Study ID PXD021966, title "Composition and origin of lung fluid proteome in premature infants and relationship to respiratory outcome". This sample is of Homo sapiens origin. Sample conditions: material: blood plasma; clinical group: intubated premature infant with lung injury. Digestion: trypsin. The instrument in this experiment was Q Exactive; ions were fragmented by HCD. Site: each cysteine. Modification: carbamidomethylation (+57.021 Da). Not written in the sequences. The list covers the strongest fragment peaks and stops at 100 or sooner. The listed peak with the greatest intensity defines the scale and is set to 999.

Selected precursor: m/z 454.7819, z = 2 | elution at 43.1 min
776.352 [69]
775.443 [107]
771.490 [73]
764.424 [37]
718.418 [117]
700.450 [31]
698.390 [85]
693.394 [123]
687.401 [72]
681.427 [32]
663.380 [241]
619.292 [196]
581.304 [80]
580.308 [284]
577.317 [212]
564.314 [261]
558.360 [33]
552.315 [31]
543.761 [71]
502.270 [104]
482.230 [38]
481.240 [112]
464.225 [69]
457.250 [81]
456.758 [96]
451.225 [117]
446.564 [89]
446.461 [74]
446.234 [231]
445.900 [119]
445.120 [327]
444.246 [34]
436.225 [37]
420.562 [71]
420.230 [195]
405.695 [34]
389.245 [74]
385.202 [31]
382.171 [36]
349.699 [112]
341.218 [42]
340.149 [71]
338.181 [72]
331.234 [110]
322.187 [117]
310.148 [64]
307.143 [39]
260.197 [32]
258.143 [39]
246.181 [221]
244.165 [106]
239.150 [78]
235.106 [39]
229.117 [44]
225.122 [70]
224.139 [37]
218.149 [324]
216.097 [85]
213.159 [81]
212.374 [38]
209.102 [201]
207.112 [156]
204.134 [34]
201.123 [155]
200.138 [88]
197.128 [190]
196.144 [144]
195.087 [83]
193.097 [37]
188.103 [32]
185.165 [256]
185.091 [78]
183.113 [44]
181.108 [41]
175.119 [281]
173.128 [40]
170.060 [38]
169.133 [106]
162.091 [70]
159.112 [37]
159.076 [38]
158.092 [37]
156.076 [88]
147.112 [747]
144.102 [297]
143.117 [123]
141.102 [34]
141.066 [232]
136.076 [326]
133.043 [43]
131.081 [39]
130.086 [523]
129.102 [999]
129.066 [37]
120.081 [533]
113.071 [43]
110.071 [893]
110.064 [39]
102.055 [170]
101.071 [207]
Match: HAELIVVK
Assignment confidence: secure
Calculated mass: 907.5491 Da; Mass error: +0.2 ppm; Matched intensity: 34%; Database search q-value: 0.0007; Taxon: Homo sapiens; Order not fixed by the main ion series: E3-L4
Identified fragments:
| m/z | ion |
|---|---|
| 102.055 | imm E |
| 110.071 | imm H |
| 129.102 | y1-H2O |
| 130.086 | y1-NH3 |
| 147.112 | y1 |
| 181.108 | a2 |
| 209.102 | b2 |
| 246.181 | y2 |
| 310.148 | a3 |
| 451.225 | b4 |
| 564.314 | b5 |
| 663.380 | b6 |
| 700.450 | y6 |
| 771.490 | y7 |